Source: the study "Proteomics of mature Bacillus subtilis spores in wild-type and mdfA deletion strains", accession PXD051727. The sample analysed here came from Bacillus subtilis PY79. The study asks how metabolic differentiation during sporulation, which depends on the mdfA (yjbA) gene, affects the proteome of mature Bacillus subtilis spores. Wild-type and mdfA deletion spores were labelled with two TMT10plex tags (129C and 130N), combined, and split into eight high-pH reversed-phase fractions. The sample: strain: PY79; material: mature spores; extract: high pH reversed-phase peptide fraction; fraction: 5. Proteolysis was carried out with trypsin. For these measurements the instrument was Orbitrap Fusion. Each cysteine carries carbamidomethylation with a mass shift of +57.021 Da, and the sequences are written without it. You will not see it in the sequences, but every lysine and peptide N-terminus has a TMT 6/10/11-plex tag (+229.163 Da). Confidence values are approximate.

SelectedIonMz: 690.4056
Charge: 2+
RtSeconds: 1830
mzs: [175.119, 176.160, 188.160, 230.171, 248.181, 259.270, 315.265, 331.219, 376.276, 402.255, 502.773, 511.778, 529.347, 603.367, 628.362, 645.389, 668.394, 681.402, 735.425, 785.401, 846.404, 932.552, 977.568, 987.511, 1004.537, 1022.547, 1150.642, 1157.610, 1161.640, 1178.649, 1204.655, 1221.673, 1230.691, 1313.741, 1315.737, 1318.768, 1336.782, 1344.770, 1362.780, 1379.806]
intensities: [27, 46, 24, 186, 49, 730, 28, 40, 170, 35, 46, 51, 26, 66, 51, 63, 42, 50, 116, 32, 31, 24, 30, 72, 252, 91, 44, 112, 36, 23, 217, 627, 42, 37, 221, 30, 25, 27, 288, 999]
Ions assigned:
1379.81,precursor
1004.54,b7
230.17,tag ion
376.28,y1
735.43,y4
987.51,b7-NH3
645.39,b4
628.36,b4-NH3
681.40,precursor-H2O^2
502.77,b7^2
331.22,b1
402.26,b2
Rank 1: TASRPFDK (95%)
Calculated mass: 1378.7974 Da
Precursor error: -0.6 ppm
Cleavages seen: 4 of 7